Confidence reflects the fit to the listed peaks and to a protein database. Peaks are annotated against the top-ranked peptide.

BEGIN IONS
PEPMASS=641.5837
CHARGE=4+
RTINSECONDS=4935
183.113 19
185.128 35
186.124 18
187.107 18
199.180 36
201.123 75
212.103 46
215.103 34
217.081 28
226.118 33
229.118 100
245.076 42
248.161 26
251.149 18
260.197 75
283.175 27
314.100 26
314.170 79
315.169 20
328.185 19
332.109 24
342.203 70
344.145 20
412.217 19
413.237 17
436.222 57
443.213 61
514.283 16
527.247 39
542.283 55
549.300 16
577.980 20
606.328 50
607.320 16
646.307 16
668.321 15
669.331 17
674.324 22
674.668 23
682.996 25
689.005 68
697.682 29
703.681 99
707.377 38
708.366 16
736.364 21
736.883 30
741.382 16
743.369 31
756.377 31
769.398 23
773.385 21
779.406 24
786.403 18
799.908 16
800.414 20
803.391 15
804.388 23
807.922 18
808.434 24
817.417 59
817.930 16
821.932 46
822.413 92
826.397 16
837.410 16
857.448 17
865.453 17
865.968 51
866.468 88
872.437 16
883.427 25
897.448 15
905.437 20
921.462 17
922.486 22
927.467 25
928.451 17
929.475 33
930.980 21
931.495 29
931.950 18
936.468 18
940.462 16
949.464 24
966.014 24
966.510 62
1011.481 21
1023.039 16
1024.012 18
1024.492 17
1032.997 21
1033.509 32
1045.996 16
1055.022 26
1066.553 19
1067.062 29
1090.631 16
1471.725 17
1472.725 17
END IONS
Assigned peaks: y2 +TK 248.161, y4 +GM 436.222, y5 +I 549.300, y6 +G 606.328, y7 +T 707.377, y8 +D 822.413, y9 +V 921.462, y17++ 949.464, y19++ +PN 1055.022, y19+++ 703.681, y20+++ +I 741.382, y22+++ +DI 817.417, b2 +ID 229.118, b3 +I 342.203, b14++ 821.932, y8-H2O 804.388, y17-H2O++ 940.462, y19-H2O++ 1045.996, b13-H2O++ 756.377, a2 201.123, internal LVD 328.185
Ranking: {"IDIIPNPQERTLTLVDTGIGMTK, carrying a calcium ion in place of two protons (+37.947 Da) at an undetermined site": "90%"}
Protein match: Heat shock protein HSP 90-beta (Hsp90ab1, P11499); Residues: 73-95; Organism: Mus musculus

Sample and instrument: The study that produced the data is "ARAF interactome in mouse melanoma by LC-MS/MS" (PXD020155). Sample: Mus musculus. Proteolytic enzyme: trypsin. Fragmentation: HCD; instrument: Q Exactive HF-X.